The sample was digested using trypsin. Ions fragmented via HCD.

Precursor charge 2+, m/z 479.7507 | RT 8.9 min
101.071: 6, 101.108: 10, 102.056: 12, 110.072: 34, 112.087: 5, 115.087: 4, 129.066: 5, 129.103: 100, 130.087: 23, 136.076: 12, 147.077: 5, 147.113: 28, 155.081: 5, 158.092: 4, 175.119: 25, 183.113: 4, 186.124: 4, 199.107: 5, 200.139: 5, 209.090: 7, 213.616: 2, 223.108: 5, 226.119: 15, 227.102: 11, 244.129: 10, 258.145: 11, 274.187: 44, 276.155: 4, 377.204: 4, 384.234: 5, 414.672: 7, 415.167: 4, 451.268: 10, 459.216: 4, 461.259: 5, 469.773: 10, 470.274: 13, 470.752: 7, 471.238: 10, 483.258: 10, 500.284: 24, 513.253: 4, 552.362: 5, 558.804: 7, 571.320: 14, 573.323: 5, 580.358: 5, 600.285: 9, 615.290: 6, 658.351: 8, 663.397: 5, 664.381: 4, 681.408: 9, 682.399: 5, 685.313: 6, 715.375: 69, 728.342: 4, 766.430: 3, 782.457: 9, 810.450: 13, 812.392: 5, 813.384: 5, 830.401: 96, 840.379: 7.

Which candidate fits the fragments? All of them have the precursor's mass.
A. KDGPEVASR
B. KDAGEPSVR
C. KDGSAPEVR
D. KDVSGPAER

Answer: C, KDGSAPEVR. b and y ions matched to peaks: 5 for A, 6 for B, 10 for C and 4 for D.

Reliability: 0.99
What each peak is:
mz,ion
101.11,a(1)
102.06,E immonium
112.09,R-NH3 immonium
158.09,y(1)-NH3
175.12,y(1)
226.12,b(2)-H2O
227.10,b(2)-NH3
244.13,b(2)
274.19,y(2)
459.22,b(5)
471.24,precursor-NH3²⁺
483.26,y(4)-NH3
500.28,y(4)
571.32,y(5)
658.35,y(6)
685.31,b(7)
715.38,y(7)
812.39,y(8)-H2O
830.40,y(8)